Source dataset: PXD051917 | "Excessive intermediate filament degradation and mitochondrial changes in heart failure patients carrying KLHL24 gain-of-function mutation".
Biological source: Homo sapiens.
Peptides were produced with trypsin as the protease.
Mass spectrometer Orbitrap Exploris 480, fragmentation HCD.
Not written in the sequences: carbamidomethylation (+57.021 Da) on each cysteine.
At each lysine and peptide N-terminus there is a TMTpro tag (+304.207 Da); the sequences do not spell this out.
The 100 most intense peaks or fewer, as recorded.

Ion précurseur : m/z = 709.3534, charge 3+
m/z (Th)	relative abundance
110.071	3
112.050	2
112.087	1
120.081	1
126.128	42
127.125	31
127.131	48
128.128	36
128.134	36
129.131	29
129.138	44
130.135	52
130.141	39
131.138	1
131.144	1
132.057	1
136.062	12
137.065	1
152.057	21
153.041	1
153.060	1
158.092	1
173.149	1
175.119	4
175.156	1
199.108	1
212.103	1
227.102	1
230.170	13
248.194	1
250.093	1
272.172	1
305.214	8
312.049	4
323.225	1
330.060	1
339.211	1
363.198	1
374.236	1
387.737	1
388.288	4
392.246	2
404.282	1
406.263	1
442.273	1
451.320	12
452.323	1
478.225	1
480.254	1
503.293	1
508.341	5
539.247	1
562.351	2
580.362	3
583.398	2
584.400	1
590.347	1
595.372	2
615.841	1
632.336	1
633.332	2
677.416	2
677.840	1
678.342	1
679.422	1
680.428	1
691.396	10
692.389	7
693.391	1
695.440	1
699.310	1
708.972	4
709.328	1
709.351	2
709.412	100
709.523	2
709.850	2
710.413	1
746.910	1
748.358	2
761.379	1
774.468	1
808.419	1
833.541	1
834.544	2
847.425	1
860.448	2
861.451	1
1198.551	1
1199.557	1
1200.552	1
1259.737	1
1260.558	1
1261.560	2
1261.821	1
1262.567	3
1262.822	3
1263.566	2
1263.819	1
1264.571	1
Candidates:
* VSAMDNTQQVDGSASVGR	90%
Modifications: only the fixed ones
Molecular formula: C79[13C]7H145N25[15N]2O33S
Calculated mass: 2125.0394 Da
Mass error: -0.5 ppm
Intensity explained: 58%
Backbone bonds with an ion: 7 of 17
Protein match: Band 4.1-like protein 1 (EPB41L1, Q9H4G0)
Position in protein: 721-738
Organism: Homo sapiens
Neutral mass: 2125.038 Da
Order taken from the database: S2-A3, M4-D5, N6-Q9, G12-G17
Peak assignments: 112.087 imm(R-17); 126.128 reporter ion; 127.125 reporter ion; 127.131 reporter ion; 128.128 reporter ion; 128.134 reporter ion; 129.131 reporter ion; 129.138 reporter ion; 130.135 reporter ion; 130.141 reporter ion; 131.138 reporter ion; 131.144 reporter ion; 158.092 y1-17; 175.119 y1; 305.214 cleaved tag; 404.282 b1; 562.351 b3; 633.332 y7; 709.351 precursor^3+; 748.358 y8; 808.419 b5; 847.425 y9